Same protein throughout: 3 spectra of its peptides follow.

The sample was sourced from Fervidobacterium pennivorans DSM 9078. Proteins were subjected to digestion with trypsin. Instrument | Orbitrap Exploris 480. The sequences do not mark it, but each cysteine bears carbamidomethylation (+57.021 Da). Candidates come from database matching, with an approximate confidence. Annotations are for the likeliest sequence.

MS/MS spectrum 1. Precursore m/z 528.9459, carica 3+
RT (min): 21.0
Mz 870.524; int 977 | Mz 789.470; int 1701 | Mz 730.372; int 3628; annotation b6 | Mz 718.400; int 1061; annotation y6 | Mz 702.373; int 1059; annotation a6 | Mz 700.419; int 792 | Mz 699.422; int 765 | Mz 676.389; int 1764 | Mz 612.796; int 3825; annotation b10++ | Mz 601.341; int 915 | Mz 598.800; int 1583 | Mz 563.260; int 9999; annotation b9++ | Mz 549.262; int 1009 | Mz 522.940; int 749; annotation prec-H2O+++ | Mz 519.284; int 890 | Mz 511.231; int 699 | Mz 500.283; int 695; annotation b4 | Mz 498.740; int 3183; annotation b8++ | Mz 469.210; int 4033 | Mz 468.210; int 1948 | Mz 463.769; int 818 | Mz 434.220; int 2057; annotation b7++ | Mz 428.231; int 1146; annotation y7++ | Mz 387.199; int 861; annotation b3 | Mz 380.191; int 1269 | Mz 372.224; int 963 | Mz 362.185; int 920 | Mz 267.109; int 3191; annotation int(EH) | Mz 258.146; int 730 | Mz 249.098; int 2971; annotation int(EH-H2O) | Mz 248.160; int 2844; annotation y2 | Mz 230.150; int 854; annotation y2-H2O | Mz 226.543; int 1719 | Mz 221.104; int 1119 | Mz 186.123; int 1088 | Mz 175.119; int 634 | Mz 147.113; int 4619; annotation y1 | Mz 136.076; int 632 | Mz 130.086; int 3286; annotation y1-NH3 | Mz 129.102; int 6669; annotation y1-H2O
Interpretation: RTEITEHEEVITK 0.99

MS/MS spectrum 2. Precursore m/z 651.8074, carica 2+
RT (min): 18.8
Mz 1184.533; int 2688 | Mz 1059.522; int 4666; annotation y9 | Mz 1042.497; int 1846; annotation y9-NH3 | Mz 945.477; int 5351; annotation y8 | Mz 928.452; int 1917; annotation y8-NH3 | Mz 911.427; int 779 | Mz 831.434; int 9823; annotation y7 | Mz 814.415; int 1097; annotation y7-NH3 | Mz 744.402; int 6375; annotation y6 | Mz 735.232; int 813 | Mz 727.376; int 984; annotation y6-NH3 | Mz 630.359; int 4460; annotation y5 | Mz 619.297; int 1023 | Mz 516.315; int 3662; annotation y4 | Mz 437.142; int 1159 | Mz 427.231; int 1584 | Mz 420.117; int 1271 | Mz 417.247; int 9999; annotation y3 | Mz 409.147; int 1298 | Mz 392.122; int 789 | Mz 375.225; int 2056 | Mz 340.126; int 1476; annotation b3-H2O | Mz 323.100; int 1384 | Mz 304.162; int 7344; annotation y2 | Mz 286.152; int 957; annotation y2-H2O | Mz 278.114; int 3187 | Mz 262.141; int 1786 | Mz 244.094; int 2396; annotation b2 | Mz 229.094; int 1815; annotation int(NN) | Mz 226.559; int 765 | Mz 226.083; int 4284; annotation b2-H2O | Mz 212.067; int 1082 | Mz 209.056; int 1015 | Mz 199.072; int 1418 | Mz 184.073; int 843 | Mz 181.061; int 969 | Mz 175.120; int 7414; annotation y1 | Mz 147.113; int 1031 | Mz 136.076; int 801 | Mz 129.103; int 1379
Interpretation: ENNNSNNVIER 0.99

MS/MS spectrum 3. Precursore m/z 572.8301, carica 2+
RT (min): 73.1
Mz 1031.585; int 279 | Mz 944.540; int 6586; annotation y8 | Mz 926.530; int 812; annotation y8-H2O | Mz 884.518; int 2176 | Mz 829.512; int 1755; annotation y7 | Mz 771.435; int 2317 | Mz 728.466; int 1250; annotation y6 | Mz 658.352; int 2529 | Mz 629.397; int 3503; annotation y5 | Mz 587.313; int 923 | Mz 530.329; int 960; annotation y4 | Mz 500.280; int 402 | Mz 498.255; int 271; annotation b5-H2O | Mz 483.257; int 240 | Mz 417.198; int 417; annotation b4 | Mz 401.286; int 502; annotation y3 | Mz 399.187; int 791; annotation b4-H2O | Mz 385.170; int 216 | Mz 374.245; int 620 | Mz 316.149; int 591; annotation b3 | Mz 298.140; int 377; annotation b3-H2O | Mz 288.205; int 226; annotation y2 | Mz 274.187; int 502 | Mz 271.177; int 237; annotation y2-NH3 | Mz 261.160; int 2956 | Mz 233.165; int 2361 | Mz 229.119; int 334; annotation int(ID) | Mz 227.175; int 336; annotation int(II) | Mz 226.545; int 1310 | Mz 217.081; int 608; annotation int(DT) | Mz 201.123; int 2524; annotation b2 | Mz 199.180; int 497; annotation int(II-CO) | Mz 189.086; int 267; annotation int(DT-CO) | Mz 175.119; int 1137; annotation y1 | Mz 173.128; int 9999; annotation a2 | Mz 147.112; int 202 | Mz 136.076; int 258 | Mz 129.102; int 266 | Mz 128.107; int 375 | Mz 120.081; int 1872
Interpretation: SIDTVVEIIR 0.99

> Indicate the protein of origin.
DNA gyrase subunit A (gyrA, H9UC65).

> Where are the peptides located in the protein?
ENNNSNNVIER (18-28), SIDTVVEIIR (404-413), RTEITEHEEVITK (499-511).

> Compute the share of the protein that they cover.
In residues: 34 of 827, or 4%.